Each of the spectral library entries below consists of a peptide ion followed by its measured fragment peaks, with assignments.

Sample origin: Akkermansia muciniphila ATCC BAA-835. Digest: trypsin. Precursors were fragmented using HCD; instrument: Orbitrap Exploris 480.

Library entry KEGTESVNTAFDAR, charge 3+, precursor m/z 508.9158
102.055		12 (imm. E)
129.102		29
158.092		8 (y1-NH3)
159.113		38
173.129		7
175.119		32 (y1)
185.165		7
187.108		12
201.123		12
226.118		11
229.127		9 (y2-NH3)
240.135		7 (b2-H2O)
246.156		33 (y2)
258.143		12 (b2)
276.156		10
355.163		9
361.184		13 (y3)
368.194		9
385.220		10
394.732		100
410.202		13
448.231		10
452.246		7
459.737		8
460.237		10
499.783		13
500.276		19
503.245		15 (precursor-NH3+++)
503.754		25
519.271		20
545.254		7 (b5)
555.244		8
560.292		15
574.283		24
579.290		19 (y5)
614.272		12 (b6-H2O)
632.280		10 (b6)
632.358		14
640.372		14
661.327		9
662.319		11 (y6-H2O)
680.337		9 (y6)
731.355		15 (b7)
743.418		6
755.449		7
771.422		29
774.406		16
776.370		11 (y7-H2O)
777.350		11 (y7-NH3)
794.370		15 (y7)
802.383		6
812.381		7
813.383		8
814.443		10
817.450		6
819.394		32
820.399		34
842.458		16
845.403		6 (b8)
860.469		8
886.458		24
887.472		8
1005.500		8
1006.507		10
Confidence in the match: 99%

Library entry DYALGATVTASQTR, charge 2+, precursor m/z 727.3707
104.053		6
110.072		3
110.173		3
129.102		27
136.076		12 (imm. Y)
147.113		5
157.133		4
159.092		3
175.119		7 (y1)
214.155		8
242.150		8 (int ALG)
251.103		28 (a2)
260.145		4
279.098		48 (b2)
310.176		7
350.135		59 (b3)
421.214		3
438.237		4
463.220		5 (b4)
491.256		10 (y4)
492.250		4
509.275		4
520.244		5 (b5)
546.238		4
562.294		11 (y5)
563.290		5
576.299		7
591.282		4 (b6)
641.818		10
645.314		4
663.343		45 (y6)
674.313		4 (b7-H2O)
695.351		11
717.857		8
718.369		7 (precursor-H2O++)
719.332		5
760.322		4
762.411		26 (y7)
775.351		3
810.379		11
863.460		45 (y8)
869.390		5
876.413		3
877.406		8
878.413		9
909.448		9
934.495		22 (y9)
947.450		5
948.447		11
949.449		13
950.465		4
973.501		9 (y10-H2O)
984.401		5
991.517		100 (y10)
1023.492		22
1047.504		3
1048.520		6
1055.582		5
1104.600		22 (y11)
1151.583		5
1175.647		8 (y12)
1210.579		6
1211.585		14
1212.567		4
Confidence in the match: 99%

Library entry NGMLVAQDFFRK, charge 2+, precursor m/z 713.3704
101.277		3
102.055		4
104.053		32 (imm. M)
110.071		4
120.081		6 (imm. F)
129.102		21 (y1-H2O)
136.076		13
144.077		5 (a2)
147.113		4 (y1)
172.072		26 (b2)
175.119		4
185.164		3
217.137		3 (int ML-CO)
245.132		3 (int ML)
275.117		8 (a3)
286.086		6 (b3-NH3)
294.182		4
302.154		4 (int GML)
303.112		80 (b3)
303.212		4 (y2)
399.168		10 (b4-NH3)
416.196		29 (b4)
450.282		3 (y3)
498.233		5 (b5-NH3)
505.776		6 (y8++)
515.264		4 (b5)
520.277		4
562.316		10 (y9++)
575.301		4
597.352		17 (y4)
607.310		4
627.840		6 (y10++)
656.349		6 (y11++)
695.345		4 (y5-NH3)
696.349		4 (b7-H2O)
698.417		5
704.863		7
735.405		3
765.370		4
783.374		8
823.411		3 (y6-NH3)
826.407		5
826.742		6
827.069		6
837.434		3
840.436		25 (y6)
861.483		8
864.437		7
882.447		6
893.461		4 (y7-H2O)
894.452		7 (y7-NH3)
911.474		100 (y7)
974.549		4
975.023		3
975.538		5
993.530		5
995.535		5
1010.542		73 (y8)
1010.814		3
1103.608		4
1123.626		46 (y9)
1160.629		5
1239.615		5
1254.664		4 (y10)
Confidence in the match: 99%